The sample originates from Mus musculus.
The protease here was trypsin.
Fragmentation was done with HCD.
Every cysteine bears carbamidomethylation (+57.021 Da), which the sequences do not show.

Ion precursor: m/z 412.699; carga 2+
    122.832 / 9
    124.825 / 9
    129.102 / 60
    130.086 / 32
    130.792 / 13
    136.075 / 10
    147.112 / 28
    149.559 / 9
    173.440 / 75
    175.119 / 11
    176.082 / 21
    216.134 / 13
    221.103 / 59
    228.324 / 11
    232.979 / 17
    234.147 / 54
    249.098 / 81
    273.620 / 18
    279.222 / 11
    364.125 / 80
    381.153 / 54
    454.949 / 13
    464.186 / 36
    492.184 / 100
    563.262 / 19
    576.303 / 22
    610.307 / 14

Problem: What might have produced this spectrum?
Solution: {"(pyro)-QHDQVSK": "99%"}

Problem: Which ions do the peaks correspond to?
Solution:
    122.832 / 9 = ?
    124.825 / 9 = ?
    129.102 / 60 = y1-H2O+
    130.086 / 32 = y1-NH3+
    130.792 / 13 = ?
    136.075 / 10 = ?
    147.112 / 28 = y1+
    149.559 / 9 = ?
    173.440 / 75 = ?
    175.119 / 11 = ?
    176.082 / 21 = ?
    216.134 / 13 = y2-H2O+
    221.103 / 59 = a2+
    228.324 / 11 = ?
    232.979 / 17 = ?
    234.147 / 54 = y2+
    249.098 / 81 = b2+
    273.620 / 18 = ?
    279.222 / 11 = ?
    364.125 / 80 = b3+
    381.153 / 54 = int(HDQ)
    454.949 / 13 = ?
    464.186 / 36 = a4+
    492.184 / 100 = b4+
    563.262 / 19 = ?
    576.303 / 22 = y5+
    610.307 / 14 = ?

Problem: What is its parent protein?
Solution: Ankycorbin (Rai14, Q9EP71), residues 255 to 261.